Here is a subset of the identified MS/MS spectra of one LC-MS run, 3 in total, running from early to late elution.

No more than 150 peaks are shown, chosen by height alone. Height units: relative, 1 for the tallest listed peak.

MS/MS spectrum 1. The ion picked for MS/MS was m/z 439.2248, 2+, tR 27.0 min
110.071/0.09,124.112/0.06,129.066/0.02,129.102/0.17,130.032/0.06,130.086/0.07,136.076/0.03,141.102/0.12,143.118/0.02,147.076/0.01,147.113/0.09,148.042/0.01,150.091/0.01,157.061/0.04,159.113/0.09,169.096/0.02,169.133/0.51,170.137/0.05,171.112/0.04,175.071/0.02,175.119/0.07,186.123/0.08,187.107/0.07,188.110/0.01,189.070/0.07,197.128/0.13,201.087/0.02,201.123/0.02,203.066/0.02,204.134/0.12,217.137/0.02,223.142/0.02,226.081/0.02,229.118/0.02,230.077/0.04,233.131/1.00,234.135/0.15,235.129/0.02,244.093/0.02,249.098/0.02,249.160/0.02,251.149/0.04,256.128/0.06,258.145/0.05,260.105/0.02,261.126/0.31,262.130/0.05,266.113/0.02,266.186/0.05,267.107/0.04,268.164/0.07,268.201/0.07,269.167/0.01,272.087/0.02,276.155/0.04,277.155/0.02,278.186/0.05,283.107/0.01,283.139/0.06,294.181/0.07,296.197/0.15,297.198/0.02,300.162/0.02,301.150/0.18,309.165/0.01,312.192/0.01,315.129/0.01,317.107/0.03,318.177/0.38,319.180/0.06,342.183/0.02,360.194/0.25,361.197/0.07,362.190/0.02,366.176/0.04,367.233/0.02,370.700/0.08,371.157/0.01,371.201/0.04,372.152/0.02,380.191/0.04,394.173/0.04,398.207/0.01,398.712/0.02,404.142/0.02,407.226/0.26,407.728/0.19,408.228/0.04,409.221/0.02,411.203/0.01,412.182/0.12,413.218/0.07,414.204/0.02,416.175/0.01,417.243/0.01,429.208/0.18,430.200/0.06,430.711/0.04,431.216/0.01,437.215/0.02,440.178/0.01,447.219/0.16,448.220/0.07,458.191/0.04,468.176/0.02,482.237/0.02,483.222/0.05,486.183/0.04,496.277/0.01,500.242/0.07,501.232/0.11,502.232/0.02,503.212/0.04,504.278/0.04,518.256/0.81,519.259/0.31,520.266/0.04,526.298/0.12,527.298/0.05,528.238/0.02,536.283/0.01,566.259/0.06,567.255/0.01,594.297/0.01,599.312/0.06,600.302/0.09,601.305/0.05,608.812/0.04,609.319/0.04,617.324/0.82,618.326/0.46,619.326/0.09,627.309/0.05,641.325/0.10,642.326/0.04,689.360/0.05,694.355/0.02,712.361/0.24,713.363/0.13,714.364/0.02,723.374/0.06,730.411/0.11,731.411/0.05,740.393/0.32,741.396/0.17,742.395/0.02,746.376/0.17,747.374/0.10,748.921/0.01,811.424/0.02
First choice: M[Oxidation]LVAENGK
Confidence: very strong
Calculated mass: 876.4375 Da
Cleavages seen: 7 of 7
Explained peaks: [(147.113, "y(1)"), (204.134, "y(2)"), (318.177, "y(3)"), (447.219, "y(4)"), (518.256, "y(5)"), (617.324, "y(6)"), (309.165, "y(6)^2"), (730.411, "y(7)"), (261.126, "b(2)"), (360.194, "b(3)"), (129.102, "y(1)-18"), (130.086, "y(1)-17"), (186.123, "y(2)-18"), (187.107, "y(2)-17"), (301.150, "y(3)-17"), (429.208, "y(4)-18"), (500.242, "y(5)-18"), (501.232, "y(5)-17"), (599.312, "y(6)-18"), (600.302, "y(6)-17"), (300.162, "y(6)-18^2"), (197.128, "b(2)-64"), (296.197, "b(3)-64"), (342.183, "b(3)-18"), (367.233, "b(4)-64"), (413.218, "b(4)-18"), (496.277, "b(5)-64"), (233.131, "a(2)"), (407.226, "precursor-64^2"), (430.711, "precursor-17^2"), (143.118, "int. VA-28"), (171.112, "int. VA"), (201.087, "int. AE"), (226.081, "int. EN-18"), (244.093, "int. EN"), (315.129, "int. AEN"), (372.152, "int. AENG"), (188.110, "y(2)-17+i"), (234.135, "a(2)+i"), (262.130, "b(2)+i"), (297.198, "b(3)-64+i"), (319.180, "y(3)+i"), (361.197, "b(3)+i"), (407.728, "precursor-64^2+i"), (408.228, "precursor-64^2+2i"), (431.216, "precursor-17^2+i"), (448.220, "y(4)+i"), (502.232, "y(5)-17+i"), (519.259, "y(5)+i"), (520.266, "y(5)+2i"), (601.305, "y(6)-17+i"), (618.326, "y(6)+i"), (619.326, "y(6)+2i"), (731.411, "y(7)+i")]

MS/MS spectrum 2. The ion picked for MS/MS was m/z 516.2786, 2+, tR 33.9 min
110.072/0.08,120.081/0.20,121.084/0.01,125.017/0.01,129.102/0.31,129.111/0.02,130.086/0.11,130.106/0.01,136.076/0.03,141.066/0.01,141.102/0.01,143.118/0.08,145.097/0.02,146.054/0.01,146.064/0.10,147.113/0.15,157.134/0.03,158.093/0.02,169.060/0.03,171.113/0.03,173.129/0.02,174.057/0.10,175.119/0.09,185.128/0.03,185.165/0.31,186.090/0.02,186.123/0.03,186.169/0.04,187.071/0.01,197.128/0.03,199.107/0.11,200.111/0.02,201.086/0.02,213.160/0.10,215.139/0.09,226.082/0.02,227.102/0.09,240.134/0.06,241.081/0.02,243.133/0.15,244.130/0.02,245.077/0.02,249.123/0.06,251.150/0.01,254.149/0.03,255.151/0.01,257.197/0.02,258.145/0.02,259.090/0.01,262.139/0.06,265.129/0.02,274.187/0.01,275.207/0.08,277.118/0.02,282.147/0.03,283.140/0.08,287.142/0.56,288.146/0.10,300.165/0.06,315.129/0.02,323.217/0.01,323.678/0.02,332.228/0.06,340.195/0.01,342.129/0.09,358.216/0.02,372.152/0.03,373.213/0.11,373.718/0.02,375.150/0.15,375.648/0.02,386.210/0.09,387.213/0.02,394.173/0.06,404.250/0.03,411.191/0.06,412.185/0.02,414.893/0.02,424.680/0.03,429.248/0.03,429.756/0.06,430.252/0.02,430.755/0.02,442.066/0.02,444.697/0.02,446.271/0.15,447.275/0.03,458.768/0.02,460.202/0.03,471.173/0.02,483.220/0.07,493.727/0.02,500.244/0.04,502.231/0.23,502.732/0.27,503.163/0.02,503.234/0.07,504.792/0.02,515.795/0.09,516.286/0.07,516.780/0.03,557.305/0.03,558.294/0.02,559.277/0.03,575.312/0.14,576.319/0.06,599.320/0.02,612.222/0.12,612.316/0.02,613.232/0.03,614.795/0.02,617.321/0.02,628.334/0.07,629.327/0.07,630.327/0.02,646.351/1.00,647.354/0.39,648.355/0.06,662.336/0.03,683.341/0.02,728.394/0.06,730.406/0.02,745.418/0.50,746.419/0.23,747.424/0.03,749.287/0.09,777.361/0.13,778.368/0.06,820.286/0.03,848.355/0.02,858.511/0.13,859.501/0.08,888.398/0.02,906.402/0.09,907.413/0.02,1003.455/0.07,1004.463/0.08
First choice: [Acetyl]-MLVAENGKK
Confidence: very strong
Calculated mass: 1030.5481 Da
Cleavages seen: 8 of 8
Explained peaks: [(147.113, "y(1)"), (275.207, "y(2)"), (332.228, "y(3)"), (446.271, "y(4)"), (575.312, "y(5)"), (646.351, "y(6)"), (323.678, "y(6)^2"), (745.418, "y(7)"), (373.213, "y(7)^2"), (858.511, "y(8)"), (429.756, "y(8)^2"), (174.057, "b(1)"), (287.142, "b(2)"), (386.210, "b(3)"), (129.102, "y(1)-18"), (130.086, "y(1)-17"), (257.197, "y(2)-18"), (429.248, "y(4)-17"), (557.305, "y(5)-18"), (628.334, "y(6)-18"), (629.327, "y(6)-17"), (728.394, "y(7)-17"), (146.064, "a(1)"), (358.216, "a(3)"), (143.118, "int. VA-28"), (171.113, "int. VA"), (185.165, "int. LV-28"), (186.123, "int. GK"), (201.086, "int. AE"), (213.160, "int. LV"), (300.165, "int. NGK"), (315.129, "int. AEN"), (372.152, "int. AENG"), (130.106, "y(1)-18+i"), (186.169, "int. LV-28+i"), (288.146, "b(2)+i"), (373.718, "y(7)^2+i"), (387.213, "b(3)+i"), (447.275, "y(4)+i"), (576.319, "y(5)+i"), (630.327, "y(6)-17+i"), (647.354, "y(6)+i"), (648.355, "y(6)+2i"), (746.419, "y(7)+i"), (747.424, "y(7)+2i")]

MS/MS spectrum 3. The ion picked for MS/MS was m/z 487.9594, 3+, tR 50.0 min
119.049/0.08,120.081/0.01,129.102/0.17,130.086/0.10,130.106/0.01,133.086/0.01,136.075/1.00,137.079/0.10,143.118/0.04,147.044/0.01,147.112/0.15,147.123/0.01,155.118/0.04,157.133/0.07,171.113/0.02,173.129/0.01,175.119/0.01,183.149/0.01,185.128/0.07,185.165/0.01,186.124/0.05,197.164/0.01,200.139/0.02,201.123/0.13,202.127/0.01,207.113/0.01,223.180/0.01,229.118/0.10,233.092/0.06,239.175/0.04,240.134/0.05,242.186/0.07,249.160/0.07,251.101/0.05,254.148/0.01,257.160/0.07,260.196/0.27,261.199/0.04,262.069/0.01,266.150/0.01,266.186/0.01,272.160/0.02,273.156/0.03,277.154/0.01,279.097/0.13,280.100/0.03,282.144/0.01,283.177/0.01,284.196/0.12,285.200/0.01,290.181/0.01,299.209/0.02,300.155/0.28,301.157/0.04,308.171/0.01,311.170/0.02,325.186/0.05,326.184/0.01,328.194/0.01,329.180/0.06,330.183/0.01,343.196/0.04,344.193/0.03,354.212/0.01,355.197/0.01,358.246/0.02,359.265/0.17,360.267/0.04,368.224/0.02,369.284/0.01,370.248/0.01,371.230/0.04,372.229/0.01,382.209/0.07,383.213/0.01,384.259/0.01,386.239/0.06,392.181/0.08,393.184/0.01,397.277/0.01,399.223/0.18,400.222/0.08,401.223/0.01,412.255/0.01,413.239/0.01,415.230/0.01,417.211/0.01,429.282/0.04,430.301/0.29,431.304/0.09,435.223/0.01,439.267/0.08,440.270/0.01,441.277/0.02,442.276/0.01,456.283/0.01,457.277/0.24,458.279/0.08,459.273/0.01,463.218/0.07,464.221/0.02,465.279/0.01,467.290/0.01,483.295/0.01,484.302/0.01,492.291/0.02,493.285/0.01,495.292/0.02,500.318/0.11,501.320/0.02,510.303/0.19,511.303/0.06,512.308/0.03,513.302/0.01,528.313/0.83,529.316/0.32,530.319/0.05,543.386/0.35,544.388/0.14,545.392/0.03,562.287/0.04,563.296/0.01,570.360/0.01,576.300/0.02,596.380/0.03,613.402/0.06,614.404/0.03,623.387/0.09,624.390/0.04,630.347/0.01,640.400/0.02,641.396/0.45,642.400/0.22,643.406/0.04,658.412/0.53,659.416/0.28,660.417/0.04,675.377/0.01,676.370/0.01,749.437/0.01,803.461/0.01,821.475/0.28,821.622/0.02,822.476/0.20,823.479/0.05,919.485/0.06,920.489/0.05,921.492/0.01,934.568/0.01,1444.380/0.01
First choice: KGSLAALYDLAVLK
Confidence: very strong
Calculated mass: 1460.8603 Da
Cleavages seen: 12 of 13
Explained peaks: [(147.112, "y(1)"), (260.196, "y(2)"), (359.265, "y(3)"), (430.301, "y(4)"), (543.386, "y(5)"), (658.412, "y(6)"), (821.475, "y(7)"), (934.568, "y(8)"), (186.124, "b(2)"), (273.156, "b(3)"), (386.239, "b(4)"), (457.277, "b(5)"), (528.313, "b(6)"), (641.396, "b(7)"), (919.485, "b(9)"), (129.102, "y(1)-18"), (130.086, "y(1)-17"), (242.186, "y(2)-18"), (640.400, "y(6)-18"), (803.461, "y(7)-18"), (459.273, "y(8)-17^2"), (439.267, "b(5)-18"), (510.303, "b(6)-18"), (623.387, "b(7)-18"), (358.246, "a(4)"), (429.282, "a(5)"), (500.318, "a(6)"), (613.402, "a(7)"), (143.118, "int. AV-28"), (157.133, "int. LA-28"), (171.113, "int. AV"), (173.129, "int. SL-28"), (185.128, "int. LA"), (201.123, "int. SL"), (229.118, "int. DL"), (249.160, "int. LY-28"), (251.101, "int. YD-28"), (254.148, "int. SLA-18"), (272.160, "int. SLA"), (277.154, "int. LY"), (279.097, "int. YD"), (284.196, "int. LAV"), (300.155, "int. DLA"), (329.180, "int. GSLA"), (343.196, "int. SLAA"), (392.181, "int. LYD"), (397.277, "int. LAVL"), (399.223, "int. DLAV"), (463.218, "int. ALYD"), (136.075, "Imm-Y"), (130.106, "y(1)-18+i"), (137.079, "Imm-Y+i"), (202.127, "int. SL+i"), (261.199, "y(2)+i"), (280.100, "int. YD+i"), (285.200, "int. LAV+i"), (301.157, "int. DLA+i"), (330.183, "int. GSLA+i"), (360.267, "y(3)+i"), (393.184, "int. LYD+i"), (431.304, "y(4)+i"), (440.270, "b(5)-18+i"), (458.279, "b(5)+i"), (464.221, "int. ALYD+i"), (501.320, "a(6)+i"), (511.303, "b(6)-18+i"), (512.308, "b(6)-18+2i"), (529.316, "b(6)+i"), (530.319, "b(6)+2i"), (544.388, "y(5)+i"), (545.392, "y(5)+2i"), (614.404, "a(7)+i"), (624.390, "b(7)-18+i"), (642.400, "b(7)+i"), (643.406, "b(7)+2i"), (659.416, "y(6)+i"), (660.417, "y(6)+2i"), (822.476, "y(7)+i"), (823.479, "y(7)+2i"), (920.489, "b(9)+i"), (921.492, "b(9)+2i")]

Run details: The biological material was derived from Homo sapiens. Enzyme used for proteolysis: trypsin. How were the ions fragmented? By HCD.